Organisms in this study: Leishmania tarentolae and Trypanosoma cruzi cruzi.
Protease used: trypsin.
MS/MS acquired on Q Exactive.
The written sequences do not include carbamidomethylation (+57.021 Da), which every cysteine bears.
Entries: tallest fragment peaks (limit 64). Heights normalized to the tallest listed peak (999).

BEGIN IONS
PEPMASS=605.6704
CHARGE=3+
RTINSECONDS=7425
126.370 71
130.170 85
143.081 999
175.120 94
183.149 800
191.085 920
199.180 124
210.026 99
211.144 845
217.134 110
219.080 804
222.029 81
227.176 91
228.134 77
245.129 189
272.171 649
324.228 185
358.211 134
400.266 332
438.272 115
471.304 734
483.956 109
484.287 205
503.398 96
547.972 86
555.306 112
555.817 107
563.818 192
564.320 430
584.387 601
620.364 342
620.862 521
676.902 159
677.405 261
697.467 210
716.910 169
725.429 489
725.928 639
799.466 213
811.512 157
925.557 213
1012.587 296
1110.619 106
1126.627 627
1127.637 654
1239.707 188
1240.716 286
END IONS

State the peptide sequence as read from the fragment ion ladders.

Neutral precursor mass: 1813.989 Da, from m/z 605.6704 at charge 3+.

The y ladder begins at 19.018 (water plus a proton) and is read from the C-terminus:
y1 175.120: +156.102 = R
y2 272.171: +97.051 = P
y3 400.266: +128.095 = K
y4 471.304: +71.038 = A
y5 584.387: +113.083 = L/I
y6 697.467: +113.080 = L/I
y7 811.512: +114.045 = N
y8 925.557: +114.045 = N
y9 1012.587: +87.030 = S
y10 1126.627: +114.040 = N
y11 1239.707: +113.080 = L/I
Delta mass, final y ion to intact peptide (MH+): 575.29 = a gap of unknown composition

So far the sequence reads (575.29 Da)LNSNNLLAKPR, with masses in place of the unread parts. Any L could be I.

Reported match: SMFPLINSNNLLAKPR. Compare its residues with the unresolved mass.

575.29: SMFPL, 575.278 by calculation
Whole peptide: calculated 1813.987 Da, measured 1813.989.

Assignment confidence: almost certain, 99%
Peaks accounted for: {"175.120": "y1", "183.149": "int PL-CO", "191.085": "a2", "199.180": "int LI-CO", "211.144": "int PL", "217.134": "int FP-CO", "219.080": "b2", "227.176": "int LI", "228.134": "int IN", "245.129": "int FP", "272.171": "y2", "324.228": "int PLI", "358.211": "int FPL", "400.266": "y3", "438.272": "int PLIN", "471.304": "y4", "483.956": "y13(3+)", "555.306": "y10-NH3(2+)", "563.818": "y10(2+)", "584.387": "y5", "620.364": "y11(2+)", "620.862": "y11(2+) M+1", "676.902": "y12(2+)", "677.405": "y12(2+) M+1", "697.467": "y6", "716.910": "y13-NH3(2+)", "725.429": "y13(2+)", "725.928": "y13(2+) M+1", "811.512": "y7", "925.557": "y8", "1012.587": "y9", "1126.627": "y10", "1127.637": "y10 M+1", "1239.707": "y11", "1240.716": "y11 M+1"}